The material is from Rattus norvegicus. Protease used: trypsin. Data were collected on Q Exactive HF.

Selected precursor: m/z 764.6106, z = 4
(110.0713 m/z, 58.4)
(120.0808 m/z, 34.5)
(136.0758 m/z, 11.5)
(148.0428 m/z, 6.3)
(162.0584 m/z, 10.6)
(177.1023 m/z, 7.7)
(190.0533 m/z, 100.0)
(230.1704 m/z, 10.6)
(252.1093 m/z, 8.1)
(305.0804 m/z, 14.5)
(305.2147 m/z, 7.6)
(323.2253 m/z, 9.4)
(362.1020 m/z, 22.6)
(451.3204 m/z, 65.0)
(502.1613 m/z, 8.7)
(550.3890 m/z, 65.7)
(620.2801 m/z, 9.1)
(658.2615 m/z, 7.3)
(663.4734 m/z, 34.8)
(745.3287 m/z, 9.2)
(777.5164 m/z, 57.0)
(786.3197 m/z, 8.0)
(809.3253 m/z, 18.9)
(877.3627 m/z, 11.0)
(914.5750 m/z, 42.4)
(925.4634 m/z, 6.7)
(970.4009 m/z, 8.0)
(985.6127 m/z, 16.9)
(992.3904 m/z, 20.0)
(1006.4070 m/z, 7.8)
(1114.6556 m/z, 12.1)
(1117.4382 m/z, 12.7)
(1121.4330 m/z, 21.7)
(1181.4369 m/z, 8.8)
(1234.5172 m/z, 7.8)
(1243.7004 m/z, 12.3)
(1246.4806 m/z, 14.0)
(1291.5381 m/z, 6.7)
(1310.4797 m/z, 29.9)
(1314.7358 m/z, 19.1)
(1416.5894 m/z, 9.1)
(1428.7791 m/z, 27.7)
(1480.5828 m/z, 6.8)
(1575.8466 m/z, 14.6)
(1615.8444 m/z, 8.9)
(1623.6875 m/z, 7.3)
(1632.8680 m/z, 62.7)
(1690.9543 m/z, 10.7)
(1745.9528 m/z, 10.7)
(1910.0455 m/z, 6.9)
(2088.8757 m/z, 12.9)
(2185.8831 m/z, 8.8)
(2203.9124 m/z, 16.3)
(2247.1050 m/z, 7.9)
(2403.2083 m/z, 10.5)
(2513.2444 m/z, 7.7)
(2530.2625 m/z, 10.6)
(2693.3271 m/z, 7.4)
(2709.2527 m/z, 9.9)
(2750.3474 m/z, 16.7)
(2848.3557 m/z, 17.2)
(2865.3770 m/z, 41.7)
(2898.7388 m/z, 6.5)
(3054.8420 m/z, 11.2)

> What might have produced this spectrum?
[+42.0106]-M[+15.9949]DGYQRPC[+57.0215]DEIGFNAEEAHNIVK[+304.2071]
Certainty: very strong
Other contenders: none

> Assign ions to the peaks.
immonium H	110.0713
immonium F	120.0808
immonium Y	136.0758
a1	162.0584
b1	190.0533
int(HN)	252.1093
b2	305.0804
tag ion	305.2147
b3	362.1020
y1	451.3204
int(PC[+57.0215]DE)	502.1613
y2	550.3890
y3	663.4734
b6-CH4SO	745.3287
y4	777.5164
b6	809.3253
y5	914.5750
y6	985.6127
y7	1114.6556
b9-CH4SO	1117.4382
b9	1181.4369
y8	1243.7004
b10-CH4SO	1246.4806
b10	1310.4797
y9	1314.7358
b12-CH4SO	1416.5894
y10	1428.7791
b12	1480.5828
y11	1575.8466
y12-NH3	1615.8444
y12	1632.8680
y13	1745.9528
y17	2247.1050
y18	2403.2083
y19-H2O	2513.2444
y22-H2O	2848.3557

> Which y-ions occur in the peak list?
y1, y2, y3, y4, y5, y6, y7, y8, y9, y10, y11, y12, y13, y17 and y18.

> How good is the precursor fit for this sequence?
The deviation from the calculated m/z of 764.6107 is -0.1 ppm.

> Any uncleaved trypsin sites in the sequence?
No missed cleavages.

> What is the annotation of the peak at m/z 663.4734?
The m/z 663.4734 peak is y3, meaning the last 3 residues (IVK), charge 1+.